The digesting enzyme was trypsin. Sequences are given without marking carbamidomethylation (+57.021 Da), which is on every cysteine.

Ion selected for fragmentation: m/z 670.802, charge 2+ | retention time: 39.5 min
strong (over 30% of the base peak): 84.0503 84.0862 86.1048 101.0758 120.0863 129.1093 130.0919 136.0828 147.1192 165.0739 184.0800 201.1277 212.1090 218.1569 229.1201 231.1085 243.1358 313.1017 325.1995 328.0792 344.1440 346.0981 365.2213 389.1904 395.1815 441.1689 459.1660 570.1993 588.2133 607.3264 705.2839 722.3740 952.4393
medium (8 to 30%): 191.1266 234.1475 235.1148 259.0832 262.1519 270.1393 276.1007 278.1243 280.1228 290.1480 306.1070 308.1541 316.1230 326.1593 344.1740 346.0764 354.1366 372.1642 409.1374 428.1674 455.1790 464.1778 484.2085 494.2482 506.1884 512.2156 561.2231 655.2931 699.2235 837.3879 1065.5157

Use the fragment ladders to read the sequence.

The precursor has m/z 670.802 and charge 2+, which gives a neutral mass of 1339.589 Da.

Start at 19.018 (water plus a proton) and follow the y series from the C-terminus:
y2 218.1569: +199.1391 = perhaps A + K (order unknown)
y3 365.2213: +147.0644 = F
y4 494.2482: +129.0269 = E
y5 607.3264: +113.0782 = L/I
y7 837.3879: +230.0615 = tentatively D + D
y9 1065.5157: +228.1278 = perhaps D + L/I, or E + V (order unknown)
What is left from the last y ion to MH+: 275.08 = perhaps M(+15.99) + Q (order unknown)

From the N-terminus, the b series, with one proton (1.007) as its origin:
b2 276.1007: +275.0934 = perhaps M(+15.99) + Q (order unknown)
b3 389.1904: +113.0897 = L/I

b 389.1904 plus y 837.3879 differs from the neutral mass plus two protons by 115.03 = D

Combined: {275.0934}LD{230.0615}LEF{199.1391}. These steps give only the mass of each gap. Each L may be isoleucine.

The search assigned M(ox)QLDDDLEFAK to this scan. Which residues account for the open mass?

Gap 275.0934 -> M(ox)Q (275.094)
Gap 230.0615 -> DD (230.054)
Gap 199.1391 -> AK (199.132)
Calculated mass 1339.597 Da; observed 1339.589 Da.

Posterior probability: 0.99
Annotated peaks: 201.13 = y2-17, 218.16 = y2, 259.08 = b2-17, 276.10 = b2, 344.14 = int LDD, 365.22 = y3, 372.16 = b3-17, 389.19 = b3, 494.25 = y4, 607.33 = y5, 722.37 = y6, 837.39 = y7, 952.44 = y8, 1065.52 = y9